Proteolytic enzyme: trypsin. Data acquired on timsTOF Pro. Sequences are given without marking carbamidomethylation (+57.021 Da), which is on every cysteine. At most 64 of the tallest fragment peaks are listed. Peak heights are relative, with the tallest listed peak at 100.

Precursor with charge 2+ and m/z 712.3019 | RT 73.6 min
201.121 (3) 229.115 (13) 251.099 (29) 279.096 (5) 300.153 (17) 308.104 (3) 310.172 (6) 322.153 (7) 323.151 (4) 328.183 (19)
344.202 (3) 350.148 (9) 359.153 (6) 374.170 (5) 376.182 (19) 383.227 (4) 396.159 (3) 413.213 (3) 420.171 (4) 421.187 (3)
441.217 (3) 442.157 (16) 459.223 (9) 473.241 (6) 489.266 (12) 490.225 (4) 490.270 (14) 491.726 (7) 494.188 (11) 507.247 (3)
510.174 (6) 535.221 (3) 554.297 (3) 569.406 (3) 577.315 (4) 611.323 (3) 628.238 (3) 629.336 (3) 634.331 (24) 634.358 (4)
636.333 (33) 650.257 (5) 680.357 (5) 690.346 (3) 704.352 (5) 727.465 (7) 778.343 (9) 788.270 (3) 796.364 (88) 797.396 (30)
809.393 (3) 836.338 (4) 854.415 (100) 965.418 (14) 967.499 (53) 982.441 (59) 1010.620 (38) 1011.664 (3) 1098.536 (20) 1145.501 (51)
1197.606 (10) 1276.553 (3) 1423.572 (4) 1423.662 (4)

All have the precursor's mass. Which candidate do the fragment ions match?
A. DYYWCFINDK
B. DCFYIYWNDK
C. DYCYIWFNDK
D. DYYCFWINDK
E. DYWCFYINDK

A. Series b and y, matched ions: 11 for A, 1 for B, 3 for C, 7 for D and 4 for E.

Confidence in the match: 0.99
Interpreted peaks: 376.182 (y3), 489.266 (y4), 636.333 (y5), 796.364 (y6), 982.441 (y7), 491.726 (y7²⁺), 1145.501 (y8), 279.096 (b2), 442.157 (b3), 628.238 (b4), 788.270 (b5), 359.153 (y3-NH3), 965.418 (y7-NH3), 251.099 (a2), 308.104 (int CF), 322.153 (int YW-CO), 350.148 (int YW), 421.187 (int CFI), 490.225 (int FIND), 494.188 (int WCF)